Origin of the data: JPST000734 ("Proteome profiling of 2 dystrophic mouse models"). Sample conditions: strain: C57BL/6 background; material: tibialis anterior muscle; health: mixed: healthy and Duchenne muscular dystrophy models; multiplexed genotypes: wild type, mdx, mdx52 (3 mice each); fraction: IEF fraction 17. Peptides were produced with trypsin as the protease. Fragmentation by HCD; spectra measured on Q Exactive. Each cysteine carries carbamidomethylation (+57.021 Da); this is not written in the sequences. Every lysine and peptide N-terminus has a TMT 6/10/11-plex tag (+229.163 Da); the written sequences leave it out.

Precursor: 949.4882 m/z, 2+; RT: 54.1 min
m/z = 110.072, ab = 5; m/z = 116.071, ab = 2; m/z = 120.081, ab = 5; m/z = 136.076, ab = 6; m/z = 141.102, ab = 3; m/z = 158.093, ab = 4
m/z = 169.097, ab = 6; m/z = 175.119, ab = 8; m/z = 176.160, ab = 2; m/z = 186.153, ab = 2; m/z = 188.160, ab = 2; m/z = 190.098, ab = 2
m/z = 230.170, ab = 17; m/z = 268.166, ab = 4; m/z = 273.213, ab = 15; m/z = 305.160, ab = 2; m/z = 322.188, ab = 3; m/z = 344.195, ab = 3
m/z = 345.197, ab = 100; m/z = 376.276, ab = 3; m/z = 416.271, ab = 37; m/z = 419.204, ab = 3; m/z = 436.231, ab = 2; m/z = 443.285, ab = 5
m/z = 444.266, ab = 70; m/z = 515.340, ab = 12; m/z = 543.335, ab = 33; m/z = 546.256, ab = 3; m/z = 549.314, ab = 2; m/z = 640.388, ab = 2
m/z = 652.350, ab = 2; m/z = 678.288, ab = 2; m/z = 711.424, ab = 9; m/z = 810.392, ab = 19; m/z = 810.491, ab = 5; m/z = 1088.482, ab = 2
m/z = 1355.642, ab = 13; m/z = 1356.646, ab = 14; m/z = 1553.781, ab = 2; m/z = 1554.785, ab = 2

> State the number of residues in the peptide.
It contains 14 residues.

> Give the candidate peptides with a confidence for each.
DVVPAVYDCTLNFR, confident, 99%

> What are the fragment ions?
imm. F = 120.081, imm. Y = 136.076, int(PA-CO) = 141.102, y1-NH3 = 158.093, int(PA) = 169.097, y1 = 175.119, tag ion = 230.170, int(VPA) = 268.166, y2-NH3 = 305.160, y2 = 322.188, b1 = 345.197, a2 = 416.271, y3-NH3 = 419.204, y3 = 436.231, b2 = 444.266, a3 = 515.340, b3 = 543.335, int(PAVYD) = 546.256, y4 = 549.314, b4 = 640.388, b5 = 711.424, y6 = 810.392, b6 = 810.491, y8 = 1088.482, y11 = 1355.642, y11 13C = 1356.646, y13 = 1553.781, y13 13C = 1554.785